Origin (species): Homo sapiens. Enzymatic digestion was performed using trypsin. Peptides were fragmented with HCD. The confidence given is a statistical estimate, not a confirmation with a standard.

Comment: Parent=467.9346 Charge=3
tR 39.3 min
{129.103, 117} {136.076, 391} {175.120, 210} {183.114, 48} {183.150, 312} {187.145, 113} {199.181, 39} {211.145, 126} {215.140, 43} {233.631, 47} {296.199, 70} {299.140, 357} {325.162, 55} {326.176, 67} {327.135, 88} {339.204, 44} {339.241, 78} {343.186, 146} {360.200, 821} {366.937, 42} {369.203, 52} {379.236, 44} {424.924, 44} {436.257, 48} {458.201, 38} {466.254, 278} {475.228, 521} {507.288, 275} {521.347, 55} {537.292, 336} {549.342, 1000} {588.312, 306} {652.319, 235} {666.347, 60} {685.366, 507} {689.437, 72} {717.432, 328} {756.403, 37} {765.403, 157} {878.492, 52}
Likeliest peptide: [Gln->pyro-Glu]-QVKPLPAPLDGQR
Probability correct: 99%
PTMs: cyclisation to pyroglutamate on the N-terminus | Molecular formula: C63H104N18O18 | Calculated mass: 1400.7776 Da | Error: +3.1 ppm | Stretches of unproven order: Q1-K3, G11-Q12
Peak annotations: 175.120 is y1; 183.114 is a2; 183.150 is internal-PL-CO; 211.145 is internal-PL; 339.204 is b3; 339.241 is internal-KPL; 343.186 is y6^2; 360.200 is y3; 379.236 is internal-PLPA; 436.257 is b4; 458.201 is y4-NH3; 475.228 is y4; 521.347 is a5; 549.342 is b5; 588.312 is y5; 685.366 is y6; 689.437 is a7; 717.432 is b7; 756.403 is y7